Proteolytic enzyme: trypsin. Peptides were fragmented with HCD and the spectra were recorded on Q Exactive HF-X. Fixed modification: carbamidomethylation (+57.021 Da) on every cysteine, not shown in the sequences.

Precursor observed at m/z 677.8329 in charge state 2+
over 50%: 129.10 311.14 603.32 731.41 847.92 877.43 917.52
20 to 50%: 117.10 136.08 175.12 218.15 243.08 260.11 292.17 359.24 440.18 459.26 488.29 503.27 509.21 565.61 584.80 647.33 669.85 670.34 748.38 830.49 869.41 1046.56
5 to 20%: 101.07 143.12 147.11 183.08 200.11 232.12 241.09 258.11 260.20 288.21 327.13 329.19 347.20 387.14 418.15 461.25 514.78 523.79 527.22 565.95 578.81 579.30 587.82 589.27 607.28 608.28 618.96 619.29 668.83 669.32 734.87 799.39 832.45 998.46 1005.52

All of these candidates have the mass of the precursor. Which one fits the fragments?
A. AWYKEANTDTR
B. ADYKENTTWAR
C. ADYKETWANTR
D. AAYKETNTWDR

C. Per candidate, the matched b and y ions number 1 for A, 7 for B, 9 for C and 1 for D.

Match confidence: near certain
Annotated peaks: 877.43 y7, 748.38 y6, 175.12 y1, 136.08 immonium Y, 584.80 y9++, 503.27 y8++, 647.33 y5, 461.25 y4, 1005.52 y8, 607.28 b5, 668.83 prec-H2O++, 669.32 prec-NH3++, 589.27 b5-H2O